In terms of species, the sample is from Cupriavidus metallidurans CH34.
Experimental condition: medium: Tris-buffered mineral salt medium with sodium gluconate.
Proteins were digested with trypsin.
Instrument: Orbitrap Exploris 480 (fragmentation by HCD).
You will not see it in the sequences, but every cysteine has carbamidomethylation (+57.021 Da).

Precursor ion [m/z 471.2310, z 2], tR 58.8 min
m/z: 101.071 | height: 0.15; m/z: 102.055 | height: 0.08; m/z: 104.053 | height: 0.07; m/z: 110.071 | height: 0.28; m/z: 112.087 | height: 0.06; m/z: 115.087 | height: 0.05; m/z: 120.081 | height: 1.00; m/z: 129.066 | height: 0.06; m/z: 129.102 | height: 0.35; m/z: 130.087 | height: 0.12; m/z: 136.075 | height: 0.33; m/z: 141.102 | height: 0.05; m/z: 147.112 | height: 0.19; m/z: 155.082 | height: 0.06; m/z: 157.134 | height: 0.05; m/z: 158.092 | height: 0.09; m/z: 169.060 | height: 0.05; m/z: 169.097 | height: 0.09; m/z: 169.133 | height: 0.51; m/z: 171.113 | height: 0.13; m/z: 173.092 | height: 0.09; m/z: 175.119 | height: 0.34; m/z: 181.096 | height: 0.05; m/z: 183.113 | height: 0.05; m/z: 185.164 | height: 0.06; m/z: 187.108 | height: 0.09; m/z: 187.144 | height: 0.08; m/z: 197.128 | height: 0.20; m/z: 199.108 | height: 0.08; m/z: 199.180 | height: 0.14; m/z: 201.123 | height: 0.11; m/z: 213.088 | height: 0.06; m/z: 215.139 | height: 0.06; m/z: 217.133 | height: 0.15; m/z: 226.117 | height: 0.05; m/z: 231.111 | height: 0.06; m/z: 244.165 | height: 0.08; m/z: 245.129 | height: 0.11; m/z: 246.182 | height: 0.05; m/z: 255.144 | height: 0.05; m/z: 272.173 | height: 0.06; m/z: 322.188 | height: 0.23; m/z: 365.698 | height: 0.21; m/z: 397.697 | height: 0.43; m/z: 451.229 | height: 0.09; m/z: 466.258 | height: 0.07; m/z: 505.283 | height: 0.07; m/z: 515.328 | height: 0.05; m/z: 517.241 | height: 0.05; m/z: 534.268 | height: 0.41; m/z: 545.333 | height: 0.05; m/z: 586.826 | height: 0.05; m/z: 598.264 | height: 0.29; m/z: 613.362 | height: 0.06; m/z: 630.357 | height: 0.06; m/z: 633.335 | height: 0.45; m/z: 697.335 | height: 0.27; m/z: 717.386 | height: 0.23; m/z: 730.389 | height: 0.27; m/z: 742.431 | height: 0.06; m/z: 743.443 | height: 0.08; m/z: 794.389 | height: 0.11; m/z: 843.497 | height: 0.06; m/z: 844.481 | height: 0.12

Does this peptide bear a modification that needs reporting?
Affirmative: oxidation on M4.

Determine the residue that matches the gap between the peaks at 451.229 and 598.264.
That is a gap of 147.035, so it matches methionine (M) with oxidation (residue mass 147.035).

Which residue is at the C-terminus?
Arginine, i.e. R.

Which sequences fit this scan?
FPVM[Oxidation]EFR (secure, 99%)

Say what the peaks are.
175.119: y(1); 322.188: y(2); 451.229: y(3); 598.264: y(4); 697.335: y(5); 794.389: y(6); 397.697: y(6)(2+); 245.129: b(2); 158.092: y(1)-NH3; 534.268: y(4)-CH4SO; 633.335: y(5)-CH4SO; 730.389: y(6)-CH4SO; 365.698: y(6)-CH4SO(2+); 217.133: a(2); 102.055: Imm-E; 104.053: Imm-M; 112.087: Imm-R-NH3; 120.081: Imm-F

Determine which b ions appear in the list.
b2.

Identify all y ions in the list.
y1, y2, y3, y4, y5 and y6.

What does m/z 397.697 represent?
The ion y(6)(2+) gives the peak at m/z 397.697; it corresponds to the last 6 residues (PVMEFR), charge 2+.